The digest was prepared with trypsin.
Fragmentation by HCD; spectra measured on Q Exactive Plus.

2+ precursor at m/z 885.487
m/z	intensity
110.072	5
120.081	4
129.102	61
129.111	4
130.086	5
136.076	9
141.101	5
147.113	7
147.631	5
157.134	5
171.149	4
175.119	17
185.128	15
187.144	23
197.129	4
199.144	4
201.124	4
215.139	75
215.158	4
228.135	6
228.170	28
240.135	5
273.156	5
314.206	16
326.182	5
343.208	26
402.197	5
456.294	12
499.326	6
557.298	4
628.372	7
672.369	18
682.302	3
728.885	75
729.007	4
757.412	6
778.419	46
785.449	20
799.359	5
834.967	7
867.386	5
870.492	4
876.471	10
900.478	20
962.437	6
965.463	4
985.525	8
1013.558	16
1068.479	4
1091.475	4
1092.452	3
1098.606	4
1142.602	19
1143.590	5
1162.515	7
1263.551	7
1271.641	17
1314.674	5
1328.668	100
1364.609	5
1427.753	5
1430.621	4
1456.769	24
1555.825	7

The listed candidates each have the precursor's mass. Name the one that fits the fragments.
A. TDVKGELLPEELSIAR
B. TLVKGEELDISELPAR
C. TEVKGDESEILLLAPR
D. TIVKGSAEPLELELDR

TLVKGEELDISELPAR, choice B. b and y ions matched to peaks: 2 for A, 25 for B, 6 for C and 12 for D.

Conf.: almost certain, 99%
Labelled peaks: {"175.12": "y(1)", "187.14": "a(2)", "197.13": "b(2)-H2O", "201.12": "internal-IS", "215.14": "b(2)", "228.17": "internal-VK", "314.21": "b(3)", "326.18": "y(3)-NH3", "343.21": "y(3)", "456.29": "y(4)", "499.33": "b(5)", "628.37": "b(6)", "672.37": "y(6)", "728.89": "y(13)(2+)", "757.41": "b(7)", "778.42": "y(14)(2+)", "785.45": "y(7)", "834.97": "y(15)(2+)", "870.49": "b(8)", "876.47": "p-H2O(2+)", "900.48": "y(8)", "985.53": "b(9)", "1013.56": "y(9)", "1098.61": "b(10)", "1142.60": "y(10)", "1271.64": "y(11)", "1314.67": "b(12)", "1328.67": "y(12)", "1427.75": "b(13)", "1456.77": "y(13)", "1555.83": "y(14)"}